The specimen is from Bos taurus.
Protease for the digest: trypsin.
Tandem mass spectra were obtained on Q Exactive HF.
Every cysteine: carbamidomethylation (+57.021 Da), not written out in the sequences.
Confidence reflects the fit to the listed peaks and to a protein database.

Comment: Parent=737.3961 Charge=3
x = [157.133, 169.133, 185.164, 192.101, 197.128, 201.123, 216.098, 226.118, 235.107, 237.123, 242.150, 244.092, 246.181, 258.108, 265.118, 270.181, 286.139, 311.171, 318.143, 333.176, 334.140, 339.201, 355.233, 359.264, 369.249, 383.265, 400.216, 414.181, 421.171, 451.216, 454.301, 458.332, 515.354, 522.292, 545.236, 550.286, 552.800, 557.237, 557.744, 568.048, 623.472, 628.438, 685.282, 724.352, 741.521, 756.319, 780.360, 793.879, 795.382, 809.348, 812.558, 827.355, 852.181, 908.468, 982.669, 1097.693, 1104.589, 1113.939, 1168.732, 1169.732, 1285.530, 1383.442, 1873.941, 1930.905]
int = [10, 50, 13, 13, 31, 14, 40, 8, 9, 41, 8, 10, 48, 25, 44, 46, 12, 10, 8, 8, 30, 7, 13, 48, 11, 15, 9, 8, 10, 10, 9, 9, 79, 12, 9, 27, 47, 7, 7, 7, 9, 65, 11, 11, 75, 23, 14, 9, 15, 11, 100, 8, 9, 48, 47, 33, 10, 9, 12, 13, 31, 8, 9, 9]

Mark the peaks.
y2	246.181
y3	359.264
y4	458.332
y5	515.354
y6	628.438
y7	741.521
y8	812.558
y10	982.669
y11	1097.693
y12	1168.732
b2	265.118
b6	685.282
b7	756.319
b8	827.355
b13	1285.530
b3-H2O	334.140
b8-H2O	809.348
a2	237.123
internal-SQ	216.098
internal-SF	235.107
internal-GLA	242.150
internal-ADG	244.092
internal-ADA	258.108
internal-IGV	270.181
internal-DGL	286.139
internal-GLAL	355.233
internal-GVLV	369.249
internal-LIGV	383.265
internal-SFAD	421.171
y12 13C	1169.732

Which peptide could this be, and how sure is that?
YTSFADAASQADGLALIGVLVK (prob. 99%)